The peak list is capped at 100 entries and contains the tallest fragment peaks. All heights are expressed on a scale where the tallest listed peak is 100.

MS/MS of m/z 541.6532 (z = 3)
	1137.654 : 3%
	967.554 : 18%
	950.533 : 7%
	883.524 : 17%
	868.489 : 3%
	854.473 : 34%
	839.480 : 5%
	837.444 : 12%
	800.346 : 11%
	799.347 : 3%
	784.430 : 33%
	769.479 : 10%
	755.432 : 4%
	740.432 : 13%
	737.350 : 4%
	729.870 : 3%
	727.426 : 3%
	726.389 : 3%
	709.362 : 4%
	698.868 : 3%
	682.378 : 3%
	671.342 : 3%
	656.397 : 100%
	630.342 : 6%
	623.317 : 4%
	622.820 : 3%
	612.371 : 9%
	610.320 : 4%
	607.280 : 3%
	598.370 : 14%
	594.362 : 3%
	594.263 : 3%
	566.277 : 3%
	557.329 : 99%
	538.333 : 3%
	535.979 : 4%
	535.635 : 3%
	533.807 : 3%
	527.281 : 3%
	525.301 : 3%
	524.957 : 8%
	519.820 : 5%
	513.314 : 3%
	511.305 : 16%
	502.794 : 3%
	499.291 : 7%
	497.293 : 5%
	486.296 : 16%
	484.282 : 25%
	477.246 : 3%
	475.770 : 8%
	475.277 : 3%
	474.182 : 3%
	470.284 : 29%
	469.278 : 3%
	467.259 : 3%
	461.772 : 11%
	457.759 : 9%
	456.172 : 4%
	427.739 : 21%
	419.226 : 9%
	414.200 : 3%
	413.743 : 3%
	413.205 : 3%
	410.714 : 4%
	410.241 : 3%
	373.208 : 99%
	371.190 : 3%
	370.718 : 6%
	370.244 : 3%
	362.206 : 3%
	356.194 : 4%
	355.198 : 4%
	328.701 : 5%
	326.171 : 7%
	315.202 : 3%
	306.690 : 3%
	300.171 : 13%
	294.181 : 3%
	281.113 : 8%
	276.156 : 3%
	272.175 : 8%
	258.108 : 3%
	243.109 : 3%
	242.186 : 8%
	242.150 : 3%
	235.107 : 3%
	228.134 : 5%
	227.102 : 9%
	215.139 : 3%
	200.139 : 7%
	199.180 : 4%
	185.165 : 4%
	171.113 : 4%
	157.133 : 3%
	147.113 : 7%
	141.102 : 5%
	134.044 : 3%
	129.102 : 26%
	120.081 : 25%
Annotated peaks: 147.113 = y1 +K, 276.156 = y2 +E, 373.208 = y3 +P, 486.296 = y4 +I, 557.329 = y5 +A, 656.397 = y6 +V, 328.701 = y6++, 769.479 = y7 +L, 883.524 = y8 +N, 755.432 = y13++, 242.186 = b2 +LK, 370.244 = b3 +Q, 499.291 = b4 +E, 612.371 = b5 +L, 306.690 = b5++, 740.432 = b6 +Q, 370.718 = b6++, 854.473 = b7 +N, 427.739 = b7++, 967.554 = b8 +L, 484.282 = b8++, 1137.654 = b10 +VA, 129.102 = y1-H2O, 355.198 = y3-H2O, 497.293 = y9-H2O++, 682.378 = y12-H2O++, 594.362 = b5-H2O, 362.206 = b6-NH3++, 837.444 = b7-NH3, 419.226 = b7-NH3++, 950.533 = b8-NH3, 475.277 = b8-H2O++, 475.770 = b8-NH3++, 525.301 = b9-NH3++, 535.979 = p-NH3+++, 171.113 = internal-VA, 200.139 = internal-NL-CO, 227.102 = internal-PE, 228.134 = internal-NL, 242.150 = internal-LQ, 243.109 = internal-QN, 258.108 = internal-QE, 356.194 = internal-LQN, 371.190 = internal-QEL, 469.278 = internal-LQNL
Peptide matches:
1. LKQELQNLVAIPEK - secure
PTMs: none
Chemical formula: C73H127N19O22
Mass error: -1.6 ppm
Matched intensity: 66%

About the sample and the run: Sample organism: Homo sapiens. Fragmentation | HCD.